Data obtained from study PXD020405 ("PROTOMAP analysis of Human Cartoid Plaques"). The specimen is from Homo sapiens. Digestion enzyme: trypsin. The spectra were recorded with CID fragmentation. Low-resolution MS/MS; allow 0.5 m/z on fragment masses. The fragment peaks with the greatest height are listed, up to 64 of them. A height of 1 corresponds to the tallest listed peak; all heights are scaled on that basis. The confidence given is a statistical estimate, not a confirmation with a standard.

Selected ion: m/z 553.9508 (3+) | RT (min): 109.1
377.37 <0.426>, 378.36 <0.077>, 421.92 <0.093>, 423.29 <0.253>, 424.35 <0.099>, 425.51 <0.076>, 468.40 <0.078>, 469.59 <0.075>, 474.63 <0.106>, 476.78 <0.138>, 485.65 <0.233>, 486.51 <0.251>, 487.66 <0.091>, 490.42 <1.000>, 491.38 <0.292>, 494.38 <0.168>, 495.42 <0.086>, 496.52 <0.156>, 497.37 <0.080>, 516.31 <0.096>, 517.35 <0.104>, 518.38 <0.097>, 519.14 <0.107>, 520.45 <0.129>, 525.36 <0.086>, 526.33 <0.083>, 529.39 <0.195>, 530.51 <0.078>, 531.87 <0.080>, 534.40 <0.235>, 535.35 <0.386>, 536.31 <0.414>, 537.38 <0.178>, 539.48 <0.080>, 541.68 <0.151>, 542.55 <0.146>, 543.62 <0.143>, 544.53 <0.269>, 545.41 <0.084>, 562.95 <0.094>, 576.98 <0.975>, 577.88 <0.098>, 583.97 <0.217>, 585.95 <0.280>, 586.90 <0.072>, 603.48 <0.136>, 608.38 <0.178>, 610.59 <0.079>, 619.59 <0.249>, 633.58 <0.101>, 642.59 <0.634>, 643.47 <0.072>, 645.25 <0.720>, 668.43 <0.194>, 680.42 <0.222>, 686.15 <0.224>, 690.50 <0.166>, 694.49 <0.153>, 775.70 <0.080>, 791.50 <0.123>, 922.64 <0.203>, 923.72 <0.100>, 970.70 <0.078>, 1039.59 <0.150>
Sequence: SPQELLC(+71.04)GASLISDR
Estimated probability: 40%
Marked peaks: y3 (377.37), y4 (490.42), y5 (603.48), y6 (690.50), b6 (668.43), b7²⁺ (421.92), b9 (970.70), b10²⁺ (529.39), b11²⁺ (585.95), b12²⁺ (642.59), b13²⁺ (686.15), b11-H2O²⁺ (576.98), y3 13C (378.36), y4 13C (491.38)